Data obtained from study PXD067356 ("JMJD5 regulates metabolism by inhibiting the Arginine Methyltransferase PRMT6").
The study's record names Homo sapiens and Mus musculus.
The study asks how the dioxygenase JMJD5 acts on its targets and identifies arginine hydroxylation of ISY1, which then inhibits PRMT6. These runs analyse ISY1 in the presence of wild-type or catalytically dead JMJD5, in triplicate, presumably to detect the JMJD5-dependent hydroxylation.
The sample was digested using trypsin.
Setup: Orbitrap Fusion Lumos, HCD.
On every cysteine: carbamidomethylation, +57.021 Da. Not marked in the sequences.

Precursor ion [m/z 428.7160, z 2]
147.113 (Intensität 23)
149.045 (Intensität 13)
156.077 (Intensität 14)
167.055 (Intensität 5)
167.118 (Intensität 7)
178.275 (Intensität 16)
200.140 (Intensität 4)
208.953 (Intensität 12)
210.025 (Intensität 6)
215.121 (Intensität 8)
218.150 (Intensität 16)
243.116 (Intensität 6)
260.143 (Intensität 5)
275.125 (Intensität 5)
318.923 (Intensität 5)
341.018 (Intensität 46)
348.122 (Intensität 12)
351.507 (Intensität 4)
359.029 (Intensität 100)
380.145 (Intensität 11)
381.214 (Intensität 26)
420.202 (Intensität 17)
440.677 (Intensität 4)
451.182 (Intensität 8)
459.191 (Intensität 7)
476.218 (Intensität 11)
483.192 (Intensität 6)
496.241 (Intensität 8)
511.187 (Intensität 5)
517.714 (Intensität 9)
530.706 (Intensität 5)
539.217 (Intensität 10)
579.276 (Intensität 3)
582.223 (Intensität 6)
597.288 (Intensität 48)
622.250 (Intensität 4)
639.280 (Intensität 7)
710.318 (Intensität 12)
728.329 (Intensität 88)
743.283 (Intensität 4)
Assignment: KMTDYAK
Probability: 99%
PTMs: none
Matched intensity: 53%
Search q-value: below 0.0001
Measured neutral mass: 855.417 Da
Order not fixed by the main ion series: none
Fragment annotation: y1 at 147.113 | y2-H2O at 200.140 | y2 at 218.150 | b2-NH3 at 243.116 | b2 at 260.143 | int(MTD) at 348.122 | int(TDY) at 380.145 | y3 at 381.214 | p-NH3 2+ at 420.202 | int(TDYA) at 451.182 | b4-NH3 at 459.191 | b4 at 476.218 | y4 at 496.241 | int(MTDY) at 511.187 | y5-H2O at 579.276 | y5 at 597.288 | b5-NH3 at 622.250 | b5 at 639.280 | b6 at 710.318 | y6 at 728.329